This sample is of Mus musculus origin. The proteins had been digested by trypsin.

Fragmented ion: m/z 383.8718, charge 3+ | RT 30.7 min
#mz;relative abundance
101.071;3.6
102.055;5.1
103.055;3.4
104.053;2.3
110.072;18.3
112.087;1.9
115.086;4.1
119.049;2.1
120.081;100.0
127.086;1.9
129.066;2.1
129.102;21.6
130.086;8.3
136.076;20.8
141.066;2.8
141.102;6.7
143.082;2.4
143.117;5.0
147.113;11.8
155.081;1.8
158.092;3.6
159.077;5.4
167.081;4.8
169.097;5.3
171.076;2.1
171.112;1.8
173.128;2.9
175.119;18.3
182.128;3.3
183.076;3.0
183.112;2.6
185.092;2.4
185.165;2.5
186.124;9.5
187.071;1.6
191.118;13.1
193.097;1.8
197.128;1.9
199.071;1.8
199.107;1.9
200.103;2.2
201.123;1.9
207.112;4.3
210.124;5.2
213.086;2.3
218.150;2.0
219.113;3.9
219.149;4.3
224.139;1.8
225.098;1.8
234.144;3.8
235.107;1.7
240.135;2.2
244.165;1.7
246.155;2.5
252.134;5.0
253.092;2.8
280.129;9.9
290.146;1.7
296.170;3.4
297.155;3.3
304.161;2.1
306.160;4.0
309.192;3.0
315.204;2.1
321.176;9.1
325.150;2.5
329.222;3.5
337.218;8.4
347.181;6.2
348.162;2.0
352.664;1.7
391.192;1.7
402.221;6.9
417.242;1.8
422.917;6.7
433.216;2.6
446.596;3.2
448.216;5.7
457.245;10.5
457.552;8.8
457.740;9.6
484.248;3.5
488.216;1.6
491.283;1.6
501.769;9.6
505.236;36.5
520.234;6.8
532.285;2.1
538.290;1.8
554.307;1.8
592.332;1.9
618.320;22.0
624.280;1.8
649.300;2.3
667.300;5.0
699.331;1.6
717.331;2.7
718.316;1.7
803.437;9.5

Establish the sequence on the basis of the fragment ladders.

The 3+ precursor at m/z 383.8718 corresponds to a neutral mass of 1148.594 Da.

y series, read from the C-terminus, starting from water plus a proton (19.018):
y1 175.119: +156.101 = R
y2 304.161: +129.042 = E
y3 391.192: +87.031 = S
y4 448.216: +57.024 = G
y5 505.236: +57.020 = G
y6 618.320: +113.084 = L/I
y7 803.437: +185.117 = K(+57.02)
Spacing between the final y ion and MH+: 346.16 = a gap, not read here

b ladder (N-terminus first), start = proton (1.007):
b2 219.113: +218.106 = a gap that fits A + F (order open)
b ion 532.285: +313.172 = a gap, not read here

Joining the ladders at b 219.113 and y 803.437: 128.06 = Q

Result: (218.106 Da)QK[Carbamidomethyl]LGGSER, incomplete where a mass is shown. Leu and Ile weigh the same, so both are written L.

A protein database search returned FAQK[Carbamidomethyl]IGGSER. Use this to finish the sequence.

The gap of 218.106 is FA, calculated 218.106.
Its calculated mass is 1148.594 Da, and the precursor gives 1148.594.

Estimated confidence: probable
Fragment matches:
* 101.071 = imm. Q
* 102.055 = imm. E
* 112.087 = imm. R-NH3
* 120.081 = imm. F
* 143.117 = IG-CO internal
* 158.092 = y1-NH3
* 171.112 = IG internal
* 175.119 = y1
* 191.118 = a2
* 200.103 = AQ internal
* 219.113 = b2
* 304.161 = y2
* 391.192 = y3
* 402.221 = y7++
* 448.216 = y4
* 457.245 = y8-H2O++
* 457.740 = y8-NH3++
* 501.769 = y9++
* 505.236 = y5
* 532.285 = b4
* 618.320 = y6
* 803.437 = y7